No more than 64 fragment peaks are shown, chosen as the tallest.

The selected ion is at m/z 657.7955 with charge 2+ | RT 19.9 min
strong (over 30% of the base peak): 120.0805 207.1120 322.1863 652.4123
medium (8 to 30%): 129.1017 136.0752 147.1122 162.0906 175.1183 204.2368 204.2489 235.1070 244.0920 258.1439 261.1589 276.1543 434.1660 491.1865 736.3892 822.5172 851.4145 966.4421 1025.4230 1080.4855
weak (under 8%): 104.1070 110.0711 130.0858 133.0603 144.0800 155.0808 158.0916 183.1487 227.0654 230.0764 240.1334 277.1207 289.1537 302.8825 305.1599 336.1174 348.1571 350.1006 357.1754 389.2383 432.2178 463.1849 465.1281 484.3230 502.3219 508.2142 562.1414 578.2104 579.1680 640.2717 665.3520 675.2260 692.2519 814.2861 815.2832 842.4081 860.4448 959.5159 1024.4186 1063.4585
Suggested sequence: SFNDDAM(+31.99)LIEK
Estimated probability: 0.90
Modified residues: dioxidation on M7; Theoretical neutral mass: 1313.5809 Da; Mass error: -3.4 ppm; Backbone bonds with an ion: 9 of 10; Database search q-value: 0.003; Neutral mass: 1313.576 Da
What each peak is: immonium F = 120.0805, y1-H2O+ = 129.1017, y1-NH3+ = 130.0858, y1+ = 147.1122, a2+ = 207.1120, b2+ = 235.1070, y2-H2O+ = 258.1439, y2+ = 276.1543, int. AM(+31.99)L = 348.1571, int. DAM(+31.99) = 350.1006, y3+ = 389.2383, int. DAM(+31.99)L = 463.1849, int. DDAM(+31.99) = 465.1281, y4+ = 502.3219, y5+ = 665.3520, y6+ = 736.3892, y7+ = 851.4145, y8+ = 966.4421, y9-NH3+ = 1063.4585, y9+ = 1080.4855

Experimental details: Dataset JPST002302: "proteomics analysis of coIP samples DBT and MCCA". organism=Mus musculus. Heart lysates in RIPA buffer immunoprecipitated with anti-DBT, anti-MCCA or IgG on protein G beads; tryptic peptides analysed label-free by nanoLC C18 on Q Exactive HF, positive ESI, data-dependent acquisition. Conditions of this sample: genotype: wild type; treatment: anti-MCCA antibody pull-down. Digestion was done with trypsin. Fragmentation used: HCD.